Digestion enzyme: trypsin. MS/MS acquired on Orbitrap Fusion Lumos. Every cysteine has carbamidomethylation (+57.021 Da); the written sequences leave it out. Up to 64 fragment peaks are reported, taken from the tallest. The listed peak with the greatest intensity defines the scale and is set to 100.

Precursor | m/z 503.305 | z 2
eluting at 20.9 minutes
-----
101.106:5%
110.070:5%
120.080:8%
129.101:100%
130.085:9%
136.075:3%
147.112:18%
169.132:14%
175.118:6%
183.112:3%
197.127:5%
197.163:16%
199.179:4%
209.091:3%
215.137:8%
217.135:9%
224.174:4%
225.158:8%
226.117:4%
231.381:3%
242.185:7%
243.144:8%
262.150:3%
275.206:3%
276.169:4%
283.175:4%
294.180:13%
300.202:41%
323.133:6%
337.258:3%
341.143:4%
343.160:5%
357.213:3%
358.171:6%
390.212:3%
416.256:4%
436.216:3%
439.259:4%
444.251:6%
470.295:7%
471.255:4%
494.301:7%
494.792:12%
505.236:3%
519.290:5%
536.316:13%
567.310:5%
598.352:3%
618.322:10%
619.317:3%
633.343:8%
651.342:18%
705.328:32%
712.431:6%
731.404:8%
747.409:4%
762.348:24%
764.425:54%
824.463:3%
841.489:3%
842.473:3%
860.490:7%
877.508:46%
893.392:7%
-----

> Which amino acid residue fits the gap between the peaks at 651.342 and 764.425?
Gap of 113.083 observed, consistent with residue mass 113.084 for leucine or isoleucine (L/I).

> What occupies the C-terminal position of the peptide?
Residue: lysine (K).

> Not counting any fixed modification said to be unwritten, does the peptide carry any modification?
Nope.

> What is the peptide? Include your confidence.
1. KLIDNKFK (prob. 99%)

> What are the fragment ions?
{"101.106": "a1", "120.080": "imm F", "129.101": "y1-18", "130.085": "y1-17", "147.112": "y1", "224.174": "b2-18", "225.158": "b2-17", "242.185": "b2", "243.144": "internal NK", "276.169": "y2-18", "294.180": "y2", "337.258": "b3-18", "343.160": "internal IDN", "358.171": "internal DNK", "390.212": "internal NKF", "439.259": "y7(2+)", "470.295": "b4", "471.255": "internal IDNK", "494.301": "precursor-18(2+)", "494.792": "precursor-17(2+)", "505.236": "internal DNKF", "519.290": "y4-17", "536.316": "y4", "567.310": "b5-17", "651.342": "y5", "712.431": "b6", "764.425": "y6", "841.489": "b7-18", "842.473": "b7-17", "860.490": "y7-17", "877.508": "y7"}

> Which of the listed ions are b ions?
b2, b4 and b6.

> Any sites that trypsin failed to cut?
After K1 and K6; 2 in total.

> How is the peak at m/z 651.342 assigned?
The ion y5 accounts for m/z 651.342: the last 5 residues (DNKFK), charge 1+.